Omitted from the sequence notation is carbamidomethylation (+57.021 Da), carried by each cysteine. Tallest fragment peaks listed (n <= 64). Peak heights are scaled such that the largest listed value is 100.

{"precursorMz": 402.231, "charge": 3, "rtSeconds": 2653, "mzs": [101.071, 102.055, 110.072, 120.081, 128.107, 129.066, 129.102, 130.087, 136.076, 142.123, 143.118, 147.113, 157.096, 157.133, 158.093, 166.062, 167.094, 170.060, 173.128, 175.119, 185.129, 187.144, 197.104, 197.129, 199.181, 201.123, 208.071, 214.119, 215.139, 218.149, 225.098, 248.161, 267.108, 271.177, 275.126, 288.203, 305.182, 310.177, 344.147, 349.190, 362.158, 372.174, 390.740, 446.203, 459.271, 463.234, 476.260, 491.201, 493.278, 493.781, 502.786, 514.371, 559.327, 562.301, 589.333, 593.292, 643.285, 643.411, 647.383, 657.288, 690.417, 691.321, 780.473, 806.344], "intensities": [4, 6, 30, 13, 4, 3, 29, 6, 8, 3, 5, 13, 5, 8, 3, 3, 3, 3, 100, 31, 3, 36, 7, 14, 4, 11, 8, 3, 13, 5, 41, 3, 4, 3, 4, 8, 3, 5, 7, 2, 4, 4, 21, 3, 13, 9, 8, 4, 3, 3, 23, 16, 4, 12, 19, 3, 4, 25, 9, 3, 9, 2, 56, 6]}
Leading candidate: SLSHHEILLR
Certainty: 0.99
Also possible: none
Modifications: none
Elemental formula: C53H89N17O15
Calculated monoisotopic mass: 1203.6724 Da
Explained intensity: 59%
Cleavages seen: 8 of 9
Stretches of unproven order: none
What each peak is: {"175.119": "y1", "288.203": "y2", "514.371": "y4", "643.411": "y5", "780.473": "y6", "390.740": "y6++", "459.271": "y7++", "502.786": "y8++", "559.327": "y9++", "201.123": "b2", "691.321": "b6", "158.093": "y1-NH3", "271.177": "y2-NH3", "493.781": "y8-H2O++", "173.128": "a2", "197.104": "int(SH-CO)", "225.098": "int(SH)", "267.108": "int(HE)", "275.126": "int(HH)", "344.147": "int(SHH-H2O)", "362.158": "int(SHH)", "491.201": "int(SHHE)", "493.278": "int(HEIL)", "102.055": "immonium E", "110.072": "immonium H"}

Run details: Digest: trypsin. Note that fragmentation was by HCD.